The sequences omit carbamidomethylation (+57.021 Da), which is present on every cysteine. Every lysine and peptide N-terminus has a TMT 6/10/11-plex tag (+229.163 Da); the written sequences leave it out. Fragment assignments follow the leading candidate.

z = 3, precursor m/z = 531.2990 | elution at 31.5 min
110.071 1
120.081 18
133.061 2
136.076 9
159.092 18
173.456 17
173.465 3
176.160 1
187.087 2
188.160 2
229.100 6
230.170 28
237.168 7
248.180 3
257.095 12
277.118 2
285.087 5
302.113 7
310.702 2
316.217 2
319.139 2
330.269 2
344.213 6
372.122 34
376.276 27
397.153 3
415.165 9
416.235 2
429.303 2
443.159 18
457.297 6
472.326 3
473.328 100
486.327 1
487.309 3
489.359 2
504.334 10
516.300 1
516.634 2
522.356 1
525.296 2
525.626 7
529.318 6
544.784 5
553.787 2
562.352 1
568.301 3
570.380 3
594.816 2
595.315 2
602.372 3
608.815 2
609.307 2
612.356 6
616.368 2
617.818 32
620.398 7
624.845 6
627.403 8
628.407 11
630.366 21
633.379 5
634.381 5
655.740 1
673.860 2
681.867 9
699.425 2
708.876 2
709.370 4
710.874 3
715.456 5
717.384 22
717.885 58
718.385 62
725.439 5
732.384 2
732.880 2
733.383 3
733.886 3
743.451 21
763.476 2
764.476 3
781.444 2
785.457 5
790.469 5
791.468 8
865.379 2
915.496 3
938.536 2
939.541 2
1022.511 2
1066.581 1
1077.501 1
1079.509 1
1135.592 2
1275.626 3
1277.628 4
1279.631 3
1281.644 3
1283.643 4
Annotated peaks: F immonium at 120.08; Y immonium at 136.08; tag ion at 230.17; a(1) at 316.22; b(1) at 344.21; y(1) at 376.28; a(2) at 429.30; b(2) at 457.30; y(2)-H2O at 486.33; y(2)-NH3 at 487.31; y(2) at 504.33; precursor-H2O 3+ at 525.30; precursor-NH3 3+ at 525.63; y(7) 2+ at 568.30; b(3) at 570.38; y(8) 2+ at 624.85; b(4) at 627.40; b(5) at 790.47; y(6) at 1022.51; y(7) at 1135.59
Peptide call: NIIGYFEQK, carrying a sodium ion in place of a proton (+21.982 Da) at an undetermined site [0.75]

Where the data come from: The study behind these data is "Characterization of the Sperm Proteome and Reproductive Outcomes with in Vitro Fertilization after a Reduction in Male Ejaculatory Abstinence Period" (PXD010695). The sample was prepared from Homo sapiens. Recorded for this sample: material: sperm from semen; clinical group: normal. Digestion enzyme: trypsin. Instrument: Orbitrap Fusion (fragmentation by HCD).